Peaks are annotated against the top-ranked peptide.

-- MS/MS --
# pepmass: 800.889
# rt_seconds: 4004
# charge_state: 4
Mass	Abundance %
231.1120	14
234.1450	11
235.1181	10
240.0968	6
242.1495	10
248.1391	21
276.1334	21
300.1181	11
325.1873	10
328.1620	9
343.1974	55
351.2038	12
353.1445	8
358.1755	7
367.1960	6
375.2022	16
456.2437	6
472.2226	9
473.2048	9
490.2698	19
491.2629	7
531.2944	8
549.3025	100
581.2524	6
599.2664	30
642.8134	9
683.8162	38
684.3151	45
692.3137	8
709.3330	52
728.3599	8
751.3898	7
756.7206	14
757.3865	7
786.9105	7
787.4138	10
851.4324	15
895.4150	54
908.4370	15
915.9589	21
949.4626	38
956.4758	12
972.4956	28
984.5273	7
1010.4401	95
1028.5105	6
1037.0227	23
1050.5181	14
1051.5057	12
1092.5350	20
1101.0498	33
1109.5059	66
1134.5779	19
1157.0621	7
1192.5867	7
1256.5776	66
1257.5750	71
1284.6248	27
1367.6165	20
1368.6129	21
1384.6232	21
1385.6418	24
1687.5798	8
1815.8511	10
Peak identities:
300.1181 internal-PDS
325.1873 internal-PLN
367.1960 y3+
599.2664 internal-PDSALD
642.8134 y11++
684.3151 b13-NH3++
756.7206 y19+++
908.4370 y15++
949.4626 y8+
972.4956 y16++
1050.5181 y9+
1134.5779 y19++
1256.5776 b12+
1257.5750 b12+ isotope
1284.6248 y11+
1815.8511 y15+
Leading candidate: DAFPDSALDPLNKPTFWPHTPEEQVGYK with an M+1 precursor
Assignment confidence: moderate, 70%
Other candidates: DAFPDSALDPLN[Deamidated]KPTFWPHTPEEQVGYK (very weak, 5%)
A deamidated peptide is hard to tell from a heavier isotope of the unmodified one.

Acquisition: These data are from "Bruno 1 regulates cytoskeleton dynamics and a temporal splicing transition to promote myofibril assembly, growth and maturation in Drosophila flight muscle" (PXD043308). This one is from Drosophila melanogaster. Sample conditions: material: flight muscle. Proteolytic enzyme: trypsin. MS2 spectra: HCD, acquired on Q Exactive HF.